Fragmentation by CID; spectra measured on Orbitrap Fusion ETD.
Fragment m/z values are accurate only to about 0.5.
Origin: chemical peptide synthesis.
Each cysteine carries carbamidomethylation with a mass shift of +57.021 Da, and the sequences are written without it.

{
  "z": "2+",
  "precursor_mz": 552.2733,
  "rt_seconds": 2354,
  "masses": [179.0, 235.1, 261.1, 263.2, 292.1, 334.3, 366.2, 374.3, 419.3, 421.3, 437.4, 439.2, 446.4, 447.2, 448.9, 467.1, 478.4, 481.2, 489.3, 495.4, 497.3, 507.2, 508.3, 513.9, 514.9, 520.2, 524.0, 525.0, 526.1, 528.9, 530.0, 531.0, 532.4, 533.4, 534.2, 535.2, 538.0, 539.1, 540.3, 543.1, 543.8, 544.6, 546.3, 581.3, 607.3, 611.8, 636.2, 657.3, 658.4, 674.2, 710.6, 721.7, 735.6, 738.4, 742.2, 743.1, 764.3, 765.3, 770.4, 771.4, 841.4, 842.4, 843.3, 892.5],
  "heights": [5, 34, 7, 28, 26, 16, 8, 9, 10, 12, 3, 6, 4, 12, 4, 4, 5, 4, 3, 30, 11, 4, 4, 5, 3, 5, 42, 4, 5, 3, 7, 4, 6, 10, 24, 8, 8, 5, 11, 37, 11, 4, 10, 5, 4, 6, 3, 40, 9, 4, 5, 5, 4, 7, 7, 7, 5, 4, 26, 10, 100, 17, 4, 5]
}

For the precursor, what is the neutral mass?
Evaluating 2 × (m/z − 1.00728) gives 1102.532 Da.

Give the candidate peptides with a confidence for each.
YVAICMPLH
Est. probability: 99%
Close rivals: none close

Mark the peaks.
a2 (235.1); b2 (263.2); b3 (334.3); y3 (366.2); a4 (419.3); y7(2+) (421.3); b4 (447.2); y4 (497.3); prec-18(2+) (543.1); b5 (607.3); y5 (657.3); y5 iso1 (658.4); b6 (738.4); y6 (770.4); y6 iso1 (771.4); y7 (841.4); y7 iso1 (842.4)

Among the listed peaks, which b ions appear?
b2, b3, b4, b5 and b6.

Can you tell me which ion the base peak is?
m/z 841.4 is identified as y7, representing the last 7 residues (AICMPLH), charge 1+.

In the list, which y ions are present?
y3, y4, y5, y6 and y7.

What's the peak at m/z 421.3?
Peak m/z 421.3 -> y7(2+): the last 7 residues (AICMPLH), charge 2+.